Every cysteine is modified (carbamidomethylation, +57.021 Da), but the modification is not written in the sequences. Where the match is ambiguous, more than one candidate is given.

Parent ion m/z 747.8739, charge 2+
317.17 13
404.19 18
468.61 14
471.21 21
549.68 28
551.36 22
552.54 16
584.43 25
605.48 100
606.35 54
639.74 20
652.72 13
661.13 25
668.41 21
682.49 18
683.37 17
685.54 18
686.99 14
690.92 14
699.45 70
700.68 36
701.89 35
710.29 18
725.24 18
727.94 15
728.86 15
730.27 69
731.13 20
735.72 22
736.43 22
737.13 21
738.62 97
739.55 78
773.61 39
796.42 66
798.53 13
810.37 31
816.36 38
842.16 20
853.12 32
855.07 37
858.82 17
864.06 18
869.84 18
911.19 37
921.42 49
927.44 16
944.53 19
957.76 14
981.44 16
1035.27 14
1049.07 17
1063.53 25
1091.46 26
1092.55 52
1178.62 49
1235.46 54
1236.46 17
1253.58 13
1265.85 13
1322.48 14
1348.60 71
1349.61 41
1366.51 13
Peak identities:
317.17	y3
404.19	y4
551.36	y5
584.43	b6
605.48	y11^2
682.49	y6
699.45	b7
738.62	prec-18^2
796.42	y7
911.19	y8
927.44	b9-17
944.53	b9
1091.46	b10
1178.62	b11
1235.46	b12
1236.46	b12 iso1
1348.60	b13
1349.61	b13 iso1
Best match: GVEAARDNMFSGLK [firm, 99%]
Molecular formula: C63H103N19O21S; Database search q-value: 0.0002; Protein: Glucose-6-phosphate isomerase (Gpi, Q6P6V0); Protein's organism: Rattus norvegicus; Precursor neutral mass: 1493.733 Da; Residues the ladder does not order: G1-E3, A4-R6

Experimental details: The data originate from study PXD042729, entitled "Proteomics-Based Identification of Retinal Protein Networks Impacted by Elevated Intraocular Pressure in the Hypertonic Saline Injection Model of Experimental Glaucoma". Source organism: Rattus norvegicus. The sample: strain: Brown Norway; material: retina; health: ocular hypertension; treatment: hypertonic saline episcleral vein injection; time: 3 weeks after ocular hypertension. The proteins were cleaved with trypsin. The data come from LTQ Orbitrap Velos. Fragment m/z values are accurate only to about 0.5.